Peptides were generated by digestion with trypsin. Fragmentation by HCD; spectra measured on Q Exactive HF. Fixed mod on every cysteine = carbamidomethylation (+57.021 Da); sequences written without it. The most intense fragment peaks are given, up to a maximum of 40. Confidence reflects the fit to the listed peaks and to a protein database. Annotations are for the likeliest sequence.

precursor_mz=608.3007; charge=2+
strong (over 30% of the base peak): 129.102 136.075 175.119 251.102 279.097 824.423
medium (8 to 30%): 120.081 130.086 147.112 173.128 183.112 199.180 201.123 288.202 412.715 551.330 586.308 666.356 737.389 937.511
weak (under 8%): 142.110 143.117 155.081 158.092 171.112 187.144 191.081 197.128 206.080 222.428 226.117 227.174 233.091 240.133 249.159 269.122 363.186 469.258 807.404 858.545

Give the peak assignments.
- 175.119: y1
- 551.330: y4
- 666.356: y5
- 737.389: y6
- 824.423: y7
- 412.715: y7++
- 937.511: y8
- 469.258: y8++
- 279.097: b2
- 158.092: y1-NH3
- 807.404: y7-NH3
- 251.102: a2
- 173.128: internal-LS-CO
- 183.112: internal-LS-H2O
- 201.123: internal-LS
- 120.081: imm. F
- 136.075: imm. Y

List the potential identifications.
DYLSADTFKR - 0.99

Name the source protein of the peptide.
Endoplasmic reticulum aminopeptidase 1 (Erap1, Q9EQH2), residues 439 to 448; it is shared, with other genes numbering 1.

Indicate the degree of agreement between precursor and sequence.
Calculation gives m/z 608.3039, hence an error of -5.2 ppm.

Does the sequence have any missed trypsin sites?
1 (after K9).